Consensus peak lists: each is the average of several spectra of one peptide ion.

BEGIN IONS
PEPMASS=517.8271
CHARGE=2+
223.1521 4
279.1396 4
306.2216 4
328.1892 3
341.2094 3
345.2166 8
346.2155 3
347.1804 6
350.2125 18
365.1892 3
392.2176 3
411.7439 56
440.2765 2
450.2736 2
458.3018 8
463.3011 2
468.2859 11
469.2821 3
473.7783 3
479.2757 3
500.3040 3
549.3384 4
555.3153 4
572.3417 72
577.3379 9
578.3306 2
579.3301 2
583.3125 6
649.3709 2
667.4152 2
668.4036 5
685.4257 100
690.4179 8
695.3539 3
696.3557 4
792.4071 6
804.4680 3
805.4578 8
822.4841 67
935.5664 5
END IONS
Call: VIHLNLVAR
Confidence in the match: 0.99
Monoisotopic mass: 1033.6396 Da; Bonds covered: 6 of 8; Stretches of unproven order: V7-R9
Fragment ions: y3-NH3 = 328.1892 | internal-LNL = 341.2094 | y3 = 345.2166 | y3 isotope = 346.2155 | b3 = 350.2125 | internal-HLN = 365.1892 | y7 2+ = 411.7439 | internal-LNLV = 440.2765 | y4 = 458.3018 | b4 = 463.3011 | y8 2+ = 468.2859 | a5 = 549.3384 | y5-NH3 = 555.3153 | y5 = 572.3417 | b5 = 577.3379 | y6-NH3 = 668.4036 | y6 = 685.4257 | b6 = 690.4179 | y7-NH3 = 805.4578 | y7 = 822.4841 | y8 = 935.5664

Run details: The specimen is from Zea mays. The technique used to fragment the peptides was CID.